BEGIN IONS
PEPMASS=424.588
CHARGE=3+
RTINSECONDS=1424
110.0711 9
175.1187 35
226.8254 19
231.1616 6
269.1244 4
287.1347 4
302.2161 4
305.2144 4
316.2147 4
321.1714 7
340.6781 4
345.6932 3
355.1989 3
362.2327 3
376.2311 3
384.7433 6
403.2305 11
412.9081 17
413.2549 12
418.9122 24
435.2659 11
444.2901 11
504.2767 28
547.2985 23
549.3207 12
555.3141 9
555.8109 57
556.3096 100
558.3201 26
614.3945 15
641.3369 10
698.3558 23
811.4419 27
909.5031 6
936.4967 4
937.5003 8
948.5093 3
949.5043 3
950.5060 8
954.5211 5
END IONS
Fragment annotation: 175.1187 (y1 +R), 403.2305 (y3 +VE), 504.2767 (y4 +T), 641.3369 (y5 +H), 321.1714 (y5++), 698.3558 (y6 +G), 811.4419 (y7 +I), 231.1616 (b1++ +[+304.2071]-R), 316.2147 (b3++ +IG), 384.7433 (b4++ +H), 435.2659 (b5++ +T), 549.3207 (b7++ +VE), 287.1347 (y2-NH3), 340.6781 (y6-H2O++), 614.3945 (b3-NH3), 376.2311 (b4-NH3++), 418.9122 (precursor-NH3+++), 110.0711 (immonium H), 305.2144 (whole tag)
ID: [+304.2071]-RIGHTVER, confident
Mods: a TMTpro tag on the N-terminus; Theoretical neutral mass: 1270.7431 Da; Cleavages seen: 6 of 7; Measured neutral mass: 1270.742 Da

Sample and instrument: The peptides result from digestion with trypsin. The spectra were recorded on Orbitrap Fusion Lumos.